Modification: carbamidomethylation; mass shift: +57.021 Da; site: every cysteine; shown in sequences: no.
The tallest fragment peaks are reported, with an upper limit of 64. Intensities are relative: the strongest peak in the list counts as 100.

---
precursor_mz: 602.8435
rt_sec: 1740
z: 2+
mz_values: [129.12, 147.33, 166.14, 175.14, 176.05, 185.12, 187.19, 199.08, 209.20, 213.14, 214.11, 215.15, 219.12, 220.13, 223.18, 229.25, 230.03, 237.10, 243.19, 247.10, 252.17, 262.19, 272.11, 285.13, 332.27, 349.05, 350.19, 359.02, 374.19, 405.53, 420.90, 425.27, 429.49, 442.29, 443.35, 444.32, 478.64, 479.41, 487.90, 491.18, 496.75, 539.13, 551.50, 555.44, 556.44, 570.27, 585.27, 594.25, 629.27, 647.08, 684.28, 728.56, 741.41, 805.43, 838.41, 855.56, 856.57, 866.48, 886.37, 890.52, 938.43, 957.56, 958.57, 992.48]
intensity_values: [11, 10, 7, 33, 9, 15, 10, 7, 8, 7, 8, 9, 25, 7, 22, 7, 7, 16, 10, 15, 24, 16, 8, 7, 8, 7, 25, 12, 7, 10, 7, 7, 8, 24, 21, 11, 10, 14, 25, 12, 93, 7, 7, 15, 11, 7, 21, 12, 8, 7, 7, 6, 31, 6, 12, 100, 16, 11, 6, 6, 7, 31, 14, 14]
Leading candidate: LVHNGELPAVR
Probability correct: 0.99
PTMs: none; Chemical formula: C53H89N17O15; Monoisotopic mass: 1203.6724 Da; Precursor error: +0.0 ppm; Explained intensity: 42%; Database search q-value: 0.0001; Order not fixed by the main ion series: L1-V2, P8-V10
Matched peaks:
  855.56 y8
  496.75 y9^2
  175.14 y1
  741.41 y7
  350.19 b3
  442.29 y4
  856.57 y8+i
  555.44 y5
  185.12 a2
  992.48 y9
  838.41 y8-17
  332.27 b3-18
  425.27 y4-17
  684.28 y6
  213.14 b2

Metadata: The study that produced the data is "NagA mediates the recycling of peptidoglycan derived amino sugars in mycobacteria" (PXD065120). Derived from Mycolicibacterium smegmatis. Sample conditions: material: whole cells; medium: Middlebrook 7H9; time: mid-exponential phase (OD600 0.8); genotype: nagA deletion mutant. Protein cleavage by trypsin. Acquired on Orbitrap Fusion. Low-resolution MS/MS; allow 0.5 m/z on fragment masses.